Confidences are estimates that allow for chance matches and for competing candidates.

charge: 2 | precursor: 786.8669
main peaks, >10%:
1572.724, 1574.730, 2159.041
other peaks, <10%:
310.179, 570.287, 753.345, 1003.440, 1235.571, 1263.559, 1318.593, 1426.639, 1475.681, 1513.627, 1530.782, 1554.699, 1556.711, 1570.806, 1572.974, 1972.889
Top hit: PASPERDYSPYYK
Chance of being right: 0.90
Chemical formula: C72H101N17O23
Calculated monoisotopic mass: 1571.7256 Da
Mass error: -4.1 ppm
Matched intensity: 74%
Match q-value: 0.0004
From protein: Keratin, type I cytoskeletal 13 (KRT13, P13646)
Protein's organism: Homo sapiens
Precursor neutral mass: 1571.719 Da
Matched peaks:
310.179	y2
570.287	y4
753.345	b7
1003.440	b9
1235.571	a11
1263.559	b11
1426.639	b12
1475.681	y12
1572.724	p

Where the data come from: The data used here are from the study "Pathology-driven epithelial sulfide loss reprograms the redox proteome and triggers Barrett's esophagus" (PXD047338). Sample from Homo sapiens. The protein sample was treated with trypsin for digestion. MS/MS acquired on timsTOF Pro 2.